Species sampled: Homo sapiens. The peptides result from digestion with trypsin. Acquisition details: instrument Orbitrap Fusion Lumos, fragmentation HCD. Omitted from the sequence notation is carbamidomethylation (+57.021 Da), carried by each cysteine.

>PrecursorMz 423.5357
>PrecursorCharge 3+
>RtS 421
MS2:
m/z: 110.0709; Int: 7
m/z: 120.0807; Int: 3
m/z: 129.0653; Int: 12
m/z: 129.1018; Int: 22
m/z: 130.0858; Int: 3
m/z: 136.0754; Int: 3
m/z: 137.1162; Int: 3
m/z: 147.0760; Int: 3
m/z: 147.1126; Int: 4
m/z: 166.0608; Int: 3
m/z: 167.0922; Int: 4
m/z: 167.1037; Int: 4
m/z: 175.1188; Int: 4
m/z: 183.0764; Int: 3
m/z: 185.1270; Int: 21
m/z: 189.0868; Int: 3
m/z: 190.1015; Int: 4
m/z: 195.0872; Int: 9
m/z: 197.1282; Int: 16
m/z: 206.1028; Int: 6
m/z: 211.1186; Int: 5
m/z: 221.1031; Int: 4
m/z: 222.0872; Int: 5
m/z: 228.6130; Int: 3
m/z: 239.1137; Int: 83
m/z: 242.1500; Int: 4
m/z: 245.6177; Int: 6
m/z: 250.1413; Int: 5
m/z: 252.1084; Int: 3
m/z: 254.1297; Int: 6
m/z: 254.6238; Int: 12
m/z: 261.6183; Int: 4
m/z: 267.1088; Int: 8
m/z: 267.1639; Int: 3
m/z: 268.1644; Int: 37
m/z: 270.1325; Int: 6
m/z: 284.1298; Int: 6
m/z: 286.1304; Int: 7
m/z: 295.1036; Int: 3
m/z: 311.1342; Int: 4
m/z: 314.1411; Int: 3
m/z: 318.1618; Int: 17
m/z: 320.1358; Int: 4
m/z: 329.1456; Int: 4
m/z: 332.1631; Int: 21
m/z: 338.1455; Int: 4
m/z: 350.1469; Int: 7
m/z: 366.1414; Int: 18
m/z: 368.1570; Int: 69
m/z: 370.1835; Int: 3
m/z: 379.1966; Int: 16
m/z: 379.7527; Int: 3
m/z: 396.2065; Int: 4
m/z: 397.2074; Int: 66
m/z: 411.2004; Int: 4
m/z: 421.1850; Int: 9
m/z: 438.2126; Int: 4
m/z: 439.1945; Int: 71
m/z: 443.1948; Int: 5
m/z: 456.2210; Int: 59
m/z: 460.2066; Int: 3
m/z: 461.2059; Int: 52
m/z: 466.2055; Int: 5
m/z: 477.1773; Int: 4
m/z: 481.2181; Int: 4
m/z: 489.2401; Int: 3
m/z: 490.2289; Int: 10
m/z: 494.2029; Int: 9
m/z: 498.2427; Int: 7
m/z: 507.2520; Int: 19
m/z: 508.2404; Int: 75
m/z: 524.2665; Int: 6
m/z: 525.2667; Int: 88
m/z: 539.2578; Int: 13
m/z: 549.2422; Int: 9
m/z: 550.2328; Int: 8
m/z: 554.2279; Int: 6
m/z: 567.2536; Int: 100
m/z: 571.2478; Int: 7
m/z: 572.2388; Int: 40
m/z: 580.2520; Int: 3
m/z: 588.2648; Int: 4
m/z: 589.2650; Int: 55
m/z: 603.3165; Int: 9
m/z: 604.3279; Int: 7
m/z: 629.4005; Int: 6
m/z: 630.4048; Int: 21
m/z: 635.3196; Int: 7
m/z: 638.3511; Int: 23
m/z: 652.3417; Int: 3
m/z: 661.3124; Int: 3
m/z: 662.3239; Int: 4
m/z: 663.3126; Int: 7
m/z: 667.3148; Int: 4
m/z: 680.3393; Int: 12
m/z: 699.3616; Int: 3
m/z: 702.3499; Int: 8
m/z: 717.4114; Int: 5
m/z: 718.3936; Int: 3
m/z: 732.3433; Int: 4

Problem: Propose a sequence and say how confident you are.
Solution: THEAQIQEM(ox)R(+10) 99%

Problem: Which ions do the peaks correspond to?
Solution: 185.1270 is y1 +R(+10) | 332.1631 is y2 +M(ox) | 461.2059 is y3 +E | 589.2650 is y4 +Q | 702.3499 is y5 +I | 239.1137 is b2 +TH | 368.1570 is b3 +E | 439.1945 is b4 +A | 567.2536 is b5 +Q | 284.1298 is b5²⁺ | 680.3393 is b6 +I | 268.1644 is y2-CH4SO | 397.2074 is y3-CH4SO | 443.1948 is y3-H2O | 525.2667 is y4-CH4SO | 572.2388 is y4-NH3 | 286.1304 is y4-H2O²⁺ | 638.3511 is y5-CH4SO | 221.1031 is b2-H2O | 350.1469 is b3-H2O | 421.1850 is b4-H2O | 549.2422 is b5-H2O | 662.3239 is b6-H2O | 663.3126 is b6-NH3 | 211.1186 is a2 | 411.2004 is a4 | 539.2578 is a5 | 652.3417 is a6 | 242.1500 is QI internal | 267.1088 is HE internal | 311.1342 is EAQ-H2O internal | 320.1358 is HEA-H2O internal | 329.1456 is EAQ internal | 338.1455 is HEA internal | 466.2055 is HEAQ internal | 110.0709 is imm. H